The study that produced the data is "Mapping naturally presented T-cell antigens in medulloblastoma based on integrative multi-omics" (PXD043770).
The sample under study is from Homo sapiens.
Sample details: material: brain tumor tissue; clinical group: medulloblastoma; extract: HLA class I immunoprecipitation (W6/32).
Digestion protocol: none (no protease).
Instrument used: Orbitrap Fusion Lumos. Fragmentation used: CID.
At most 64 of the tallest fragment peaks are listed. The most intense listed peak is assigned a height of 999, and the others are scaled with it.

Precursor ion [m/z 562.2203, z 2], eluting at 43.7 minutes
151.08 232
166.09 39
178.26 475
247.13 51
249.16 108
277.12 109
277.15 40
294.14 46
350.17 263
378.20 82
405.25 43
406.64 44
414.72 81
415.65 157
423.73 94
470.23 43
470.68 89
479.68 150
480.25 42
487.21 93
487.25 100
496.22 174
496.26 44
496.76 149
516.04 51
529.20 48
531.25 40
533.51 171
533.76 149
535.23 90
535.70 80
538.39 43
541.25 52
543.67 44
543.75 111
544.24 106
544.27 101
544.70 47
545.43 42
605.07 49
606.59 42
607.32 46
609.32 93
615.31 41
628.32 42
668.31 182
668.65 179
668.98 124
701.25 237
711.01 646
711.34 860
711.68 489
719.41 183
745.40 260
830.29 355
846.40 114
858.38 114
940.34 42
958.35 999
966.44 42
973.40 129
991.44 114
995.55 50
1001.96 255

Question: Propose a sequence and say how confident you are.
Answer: HEFDGDEQF
Probability: 99%
Competing matches: -

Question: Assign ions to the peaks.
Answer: 166.09 y(1) | 277.12 y(2)-NH3 | 294.14 y(2) | 406.64 b(7)-H2O++ | 415.65 b(7)++ | 470.68 b(8)-H2O++ | 479.68 b(8)++ | 529.20 b(4) | 701.25 b(6) | 830.29 b(7) | 940.34 b(8)-H2O | 958.35 b(8)

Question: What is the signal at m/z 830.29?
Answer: That peak, m/z 830.29, is b(7): the first 7 residues (HEFDGDE), charge 1+.

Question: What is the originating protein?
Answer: HLA class II histocompatibility antigen, DQ alpha 1 chain (HLA-DQA1, P01909), residues 50 to 58.

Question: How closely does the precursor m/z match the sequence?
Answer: Theoretical m/z = 562.2200, thus error = +0.6 ppm.